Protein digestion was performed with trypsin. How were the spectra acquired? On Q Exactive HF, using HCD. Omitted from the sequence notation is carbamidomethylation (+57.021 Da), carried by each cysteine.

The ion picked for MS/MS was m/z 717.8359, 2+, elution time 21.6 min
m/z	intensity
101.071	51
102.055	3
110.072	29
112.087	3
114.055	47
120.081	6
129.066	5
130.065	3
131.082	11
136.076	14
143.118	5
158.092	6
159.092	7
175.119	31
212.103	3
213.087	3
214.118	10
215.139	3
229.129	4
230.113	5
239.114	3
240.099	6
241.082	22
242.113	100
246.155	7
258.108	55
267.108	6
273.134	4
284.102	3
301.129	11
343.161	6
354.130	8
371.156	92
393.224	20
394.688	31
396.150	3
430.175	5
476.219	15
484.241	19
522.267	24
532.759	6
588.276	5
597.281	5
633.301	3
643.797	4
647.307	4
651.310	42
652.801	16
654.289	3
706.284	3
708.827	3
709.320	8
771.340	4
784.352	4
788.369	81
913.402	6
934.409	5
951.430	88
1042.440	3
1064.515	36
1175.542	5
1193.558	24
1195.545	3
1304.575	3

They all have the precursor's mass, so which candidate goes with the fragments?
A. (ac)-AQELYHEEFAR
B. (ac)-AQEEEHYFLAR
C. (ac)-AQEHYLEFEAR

A, that is, (ac)-AQELYHEEFAR. b and y ions matched in the spectrum: 20 for A, 9 for B and 13 for C.

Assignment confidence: almost certain, 99%
Assignments:
  101.071 imm Q
  102.055 imm E
  110.072 imm H
  112.087 imm R-NH3
  114.055 b(1)+
  120.081 imm F
  136.076 imm Y
  158.092 y(1)-NH3+
  175.119 y(1)+
  214.118 a(2)+
  229.129 y(2)-NH3+
  230.113 internal QE-CO
  239.114 internal HE-CO
  240.099 internal QE-H2O
  242.113 b(2)+
  246.155 y(2)+
  258.108 internal QE
  267.108 internal HE
  273.134 internal YH-CO
  301.129 internal YH
  343.161 a(3)+
  354.130 b(3)-NH3+
  371.156 b(3)+
  393.224 y(3)+
  394.688 y(6)++
  396.150 internal HEE
  430.175 internal YHE
  476.219 y(7)++
  484.241 b(4)+
  522.267 y(4)+
  532.759 y(8)++
  588.276 y(9)-H2O++
  597.281 y(9)++
  633.301 y(5)-H2O+
  647.307 b(5)+
  651.310 y(5)+
  652.801 y(10)-NH3++
  708.827 p-H2O++
  709.320 p-NH3++
  771.340 y(6)-NH3+
  788.369 y(6)+
  913.402 b(7)+
  934.409 y(7)-NH3+
  951.430 y(7)+
  1042.440 b(8)+
  1064.515 y(8)+
  1175.542 y(9)-H2O+
  1193.558 y(9)+